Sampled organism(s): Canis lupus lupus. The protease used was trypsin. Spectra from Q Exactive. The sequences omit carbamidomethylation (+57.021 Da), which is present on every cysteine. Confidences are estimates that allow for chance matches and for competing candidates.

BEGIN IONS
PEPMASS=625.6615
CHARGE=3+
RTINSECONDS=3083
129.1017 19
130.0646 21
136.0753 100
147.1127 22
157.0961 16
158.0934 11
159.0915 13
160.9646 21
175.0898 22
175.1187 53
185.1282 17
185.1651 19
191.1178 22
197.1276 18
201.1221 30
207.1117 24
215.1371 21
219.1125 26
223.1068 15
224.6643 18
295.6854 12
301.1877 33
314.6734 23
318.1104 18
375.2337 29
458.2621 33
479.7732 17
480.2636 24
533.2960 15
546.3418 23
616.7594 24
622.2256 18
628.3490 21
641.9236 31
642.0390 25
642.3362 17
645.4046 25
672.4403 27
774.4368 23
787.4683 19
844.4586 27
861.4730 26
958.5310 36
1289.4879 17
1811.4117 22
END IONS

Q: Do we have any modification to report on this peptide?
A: Yes. Modification entry: carbamylation on K13.

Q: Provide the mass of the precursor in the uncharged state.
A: By the relation M = (m/z − 1.00728) × 3, M is 1873.963 Da.

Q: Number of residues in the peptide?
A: The peptide has 16 residues.

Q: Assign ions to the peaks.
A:
ion	m/z
y1 +R	175.1187
y3 +SL	375.2337
y4 +K[Carbamyl]	546.3418
y5 +V	645.4046
y6 +E	774.4368
y7 +S	861.4730
y8 +P	958.5310
y8^2+	479.7732
b2 +FA	219.1125
y1-NH3	158.0934
y7-NH3	844.4586
a2	191.1178
imm(Y)	136.0753

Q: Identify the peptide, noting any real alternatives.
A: FASYLTFSPSEVK[Carbamyl]SLR
Probability correct: 90%

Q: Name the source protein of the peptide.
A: Delta-1-pyrroline-5-carboxylate synthase (ALDH18A1, A0A8P0NAS4), residues 653 to 668.

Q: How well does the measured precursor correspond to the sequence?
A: The calculated m/z equals 625.6597; accordingly, the error equals +2.8 ppm.

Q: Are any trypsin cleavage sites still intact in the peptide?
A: None were missed.

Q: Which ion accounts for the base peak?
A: Peak m/z 136.0753 -> imm(Y): the immonium ion of tyrosine.